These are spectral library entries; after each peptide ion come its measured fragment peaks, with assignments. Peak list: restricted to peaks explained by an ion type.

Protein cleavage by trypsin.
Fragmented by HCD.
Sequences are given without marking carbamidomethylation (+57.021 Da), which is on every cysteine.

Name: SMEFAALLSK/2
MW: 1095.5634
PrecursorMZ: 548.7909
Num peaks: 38
84.045 10 imm E-H2O
84.082 11 imm K-NH3
86.097 63 imm L/I
102.056 9 imm E
104.053 13 imm M
120.081 26 imm F
129.103 10 y1-H2O+
130.087 5 y1-NH3+
143.082 100 internal AA
147.113 12 y1+
157.134 3 internal AL-CO
173.129 3 internal LS-CO
185.129 4 internal AL
191.085 83 a2+
199.181 7 internal LL-CO
201.124 3 internal LS
216.134 4 y2-H2O+
219.080 32 b2+
219.113 3 internal FA
227.176 3 internal LL
234.145 19 y2+
249.123 7 internal EF-CO
256.165 8 internal AAL
261.091 5 internal ME
277.119 3 internal EF
290.150 8 internal FAA
330.145 7 internal EFA-H2O
347.229 17 y3+
348.122 7 b3+
348.157 3 internal EFA
403.235 7 internal FAAL
419.192 7 internal EFAA
460.315 9 y4+
531.350 11 y5+
602.389 12 y6+
749.455 15 y7+
860.480 4 y8-H2O+
878.498 21 y8+
Assignment confidence: 99%

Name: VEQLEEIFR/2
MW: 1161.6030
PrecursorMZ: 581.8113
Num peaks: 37
84.045 39 imm E-H2O
86.097 85 imm L/I
101.072 62 imm Q
102.056 36 imm E
120.081 20 imm F
158.093 5 y1-NH3+
175.119 33 y1+
201.124 100 a2+
214.155 9 internal QL-CO
215.139 6 internal LE-CO
225.123 5 internal LE-H2O
229.119 51 b2+
240.098 16 internal EQ-H2O
241.081 7 internal EE-H2O
242.150 7 internal QL
243.134 11 internal LE
258.109 12 internal EQ
259.092 14 internal EE
305.160 14 y2-NH3+
322.188 31 y2+
353.184 8 internal EQL-H2O
354.165 9 internal LEE-H2O
357.177 28 b3+
371.194 4 internal EQL
372.177 9 internal LEE
435.272 30 y3+
458.749 34 y7-H2O++
500.238 4 internal EQLE
546.307 4 y4-H2O+
564.314 40 y4+
675.345 8 y5-H2O+
693.357 76 y5+
806.441 65 y6+
916.487 14 y7-H2O+
917.477 28 y7-NH3+
934.501 63 y7+
1063.540 15 y8+
Assignment confidence: 99%

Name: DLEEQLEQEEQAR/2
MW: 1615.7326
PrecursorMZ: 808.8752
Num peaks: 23
175.119 20 y1+
201.124 100 a2+
229.119 45 b2+
240.097 14 internal EQ-H2O
241.081 17 internal EE-H2O
243.134 6 internal LE
246.157 12 y2+
258.110 13 internal EQ
259.093 17 internal EE
358.160 20 b3+
369.141 20 internal EEQ-H2O
374.216 16 y3+
387.153 11 internal EEQ
487.205 13 b4+
503.255 16 y4+
632.301 25 y5+
743.333 8 y6-NH3+
760.360 28 y6+
889.401 61 y7+
1002.489 64 y8+
1130.548 24 y9+
1259.589 17 y10+
1388.621 6 y11+
Assignment confidence: 99%

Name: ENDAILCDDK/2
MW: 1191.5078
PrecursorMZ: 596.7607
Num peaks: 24
84.045 42 imm E-H2O
84.082 23 imm K-NH3
86.097 77 imm L/I
87.056 46 imm N
88.040 19 imm D
102.055 25 a1+
129.102 28 y1-H2O+
130.087 17 y1-NH3+
147.113 40 y1+
226.082 100 b2-H2O+
230.077 10 internal ND
262.140 38 y2+
274.122 11 internal LC
276.066 9 internal CD
301.116 10 internal NDA
341.109 85 b3-H2O+
359.119 10 b3+
377.166 28 y3+
391.091 14 internal CDD
412.146 36 b4-H2O+
537.198 66 y4+
650.282 95 y5+
763.367 43 y6+
834.404 18 y7+
Assignment confidence: 99%

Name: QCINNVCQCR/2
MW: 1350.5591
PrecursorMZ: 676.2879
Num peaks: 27
101.072 22 a1+
112.088 9 imm R-NH3
133.043 16 imm C(cam)
158.093 7 y1-NH3+
175.119 41 y1+
229.094 8 internal NN
261.100 10 a2+
271.086 37 b2-H2O+
272.070 68 b2-NH3+
289.097 32 b2+
318.124 8 y2-NH3+
335.150 19 y2+
384.170 13 b3-H2O+
385.155 11 b3-NH3+
402.180 7 b3+
446.180 10 y3-NH3+
463.208 23 y3+
606.213 13 y4-NH3+
623.238 100 y4+
667.281 99 precursor-H2O++
722.305 50 y5+
836.349 43 y6+
933.370 21 y7-NH3+
950.393 96 y7+
1046.457 10 y8-NH3+
1063.476 48 y8+
1223.517 11 y9+
Assignment confidence: 99%